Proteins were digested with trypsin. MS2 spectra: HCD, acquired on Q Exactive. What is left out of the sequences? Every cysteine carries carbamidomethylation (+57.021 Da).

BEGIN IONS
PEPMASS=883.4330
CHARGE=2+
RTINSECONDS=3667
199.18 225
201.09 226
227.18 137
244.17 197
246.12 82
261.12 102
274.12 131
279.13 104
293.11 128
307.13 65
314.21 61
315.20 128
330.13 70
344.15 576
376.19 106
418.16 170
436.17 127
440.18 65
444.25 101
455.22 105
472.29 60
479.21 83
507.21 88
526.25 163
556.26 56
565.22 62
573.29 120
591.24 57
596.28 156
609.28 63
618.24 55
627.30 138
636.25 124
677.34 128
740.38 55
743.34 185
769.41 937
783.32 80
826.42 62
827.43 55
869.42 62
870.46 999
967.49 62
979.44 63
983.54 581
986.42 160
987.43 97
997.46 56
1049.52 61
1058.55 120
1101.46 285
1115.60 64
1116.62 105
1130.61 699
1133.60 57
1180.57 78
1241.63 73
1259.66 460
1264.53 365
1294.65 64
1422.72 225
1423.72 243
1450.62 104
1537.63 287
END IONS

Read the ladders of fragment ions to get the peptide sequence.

A precursor at m/z 883.4330 with charge 2+ means a neutral mass of 1764.851 Da.

In the y series, reading runs from the C-terminus and begins at water plus a proton (19.018):
y2 244.17: +225.15 = possibly K + P (order not shown)
y3 315.20: +71.03 = A
y4 444.25: +129.05 = E
y5 573.29: +129.04 = E
y7 769.41: +196.12 = possibly P + V (order not shown)
y8 870.46: +101.05 = T
y9 983.54: +113.08 = L/I
y10 1130.61: +147.07 = F
y11 1259.66: +129.05 = E
y12 1422.72: +163.06 = Y
Delta (MH+ - last y): 343.14 = unidentified residues

Start at 1.007 (a proton) and follow the b series from the N-terminus:
b2 201.09: +200.08 = possibly A + E (order not shown)
b3 344.15: +143.06 = E(+14.02)
b4 507.21: +163.06 = Y
b5 636.25: +129.04 = E
b6 783.32: +147.07 = F
b8 997.46: +214.14 = possibly L/I + T (order not shown)

Putting the steps together: [200.08]E[+14.0157]YEFLT[196.12]EEA[225.15]. This is not a full sequence. L is written for L/I.

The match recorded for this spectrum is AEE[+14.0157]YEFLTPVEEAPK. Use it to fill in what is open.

The gap of 200.08 is AE, calculated 200.080.
The gap of 196.12 is PV, calculated 196.121.
The gap of 225.15 is PK, calculated 225.148.
Whole peptide: calculated 1764.846 Da, measured 1764.851.

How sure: fairly confident
What each peak is: {"870.46": "y8", "769.41": "y7", "1130.61": "y10", "983.54": "y9", "344.15": "b3", "1259.66": "y11", "1423.72": "y12 isotope", "201.09": "b2", "1422.72": "y12", "244.17": "y2", "418.16": "internal-EE[+14.0157]Y-H2O", "526.25": "internal-PVEEA", "293.11": "internal-YE", "315.20": "y3", "436.17": "internal-EE[+14.0157]Y", "636.25": "b5", "573.29": "y5", "455.22": "internal-PVEE", "279.13": "internal-E[+14.0157]Y-CO", "444.25": "y4", "507.21": "b4", "479.21": "a4", "783.32": "b6", "1241.63": "y11-H2O", "330.13": "internal-EEA", "307.13": "internal-E[+14.0157]Y", "440.18": "internal-YEF", "979.44": "b8-H2O", "556.26": "y5-NH3", "997.46": "b8", "618.24": "b5-H2O"}